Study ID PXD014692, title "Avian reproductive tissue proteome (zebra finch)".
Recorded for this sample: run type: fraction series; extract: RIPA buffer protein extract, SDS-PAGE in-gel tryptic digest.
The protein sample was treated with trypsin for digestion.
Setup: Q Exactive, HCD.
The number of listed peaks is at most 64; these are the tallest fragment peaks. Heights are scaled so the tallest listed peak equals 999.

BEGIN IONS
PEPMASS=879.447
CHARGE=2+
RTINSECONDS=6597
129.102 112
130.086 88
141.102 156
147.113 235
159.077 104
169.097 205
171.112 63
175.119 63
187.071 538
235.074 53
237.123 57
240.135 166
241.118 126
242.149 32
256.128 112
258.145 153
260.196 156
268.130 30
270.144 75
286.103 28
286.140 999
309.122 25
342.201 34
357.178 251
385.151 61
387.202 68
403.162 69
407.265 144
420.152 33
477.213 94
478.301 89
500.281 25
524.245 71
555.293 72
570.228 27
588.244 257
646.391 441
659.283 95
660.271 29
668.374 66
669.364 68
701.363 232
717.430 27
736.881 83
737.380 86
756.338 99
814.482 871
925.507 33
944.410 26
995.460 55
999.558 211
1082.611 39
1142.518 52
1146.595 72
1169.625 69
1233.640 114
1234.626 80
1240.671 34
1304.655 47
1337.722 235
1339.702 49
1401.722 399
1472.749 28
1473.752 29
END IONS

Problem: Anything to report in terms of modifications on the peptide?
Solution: Yes, modified as follows: oxidation on M8.

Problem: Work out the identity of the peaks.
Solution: y1 +K at 147.113, y2 +L at 260.196, y3 +F at 407.265, y4 +A at 478.301, y6 +PA at 646.391, y7 +A at 717.430, y8 +P at 814.482, y10 +GQ at 999.558, y10++ at 500.281, y11 +M(+15.99) at 1146.595, y12 +S at 1233.640, y13 +A at 1304.655, y14 +P at 1401.722, y14++ at 701.363, y15 +A at 1472.749, y15++ at 736.881, b2 +DA at 187.071, b3 +V at 286.140, b4 +A at 357.178, b10 at 944.410, y1-H2O at 129.102, y1-NH3 at 130.086, y9-NH3 at 925.507, y12-CH4SO at 1169.625, y13-CH4SO at 1240.671, y14-CH4SO at 1337.722, y14-CH4SO++ at 669.364, b3-H2O at 268.130, a2 at 159.077, a3 at 258.145, int. AP-CO at 141.102, int. AP at 169.097, int. AV at 171.112, int. SM(+15.99) at 235.074, int. APA at 240.135, int. AVA at 242.149, int. PAS at 256.128, int. PAAF at 387.202, int. PASM(+15.99) at 403.162, int. SM(+15.99)GQ at 420.152, int. PAPAAF at 555.293, int. PASM(+15.99)GQ at 588.244, y15++ isotope at 737.380, y15 isotope at 1473.752

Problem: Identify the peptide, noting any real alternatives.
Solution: DAVAPASM(+15.99)GQPAPAAFLK (0.99)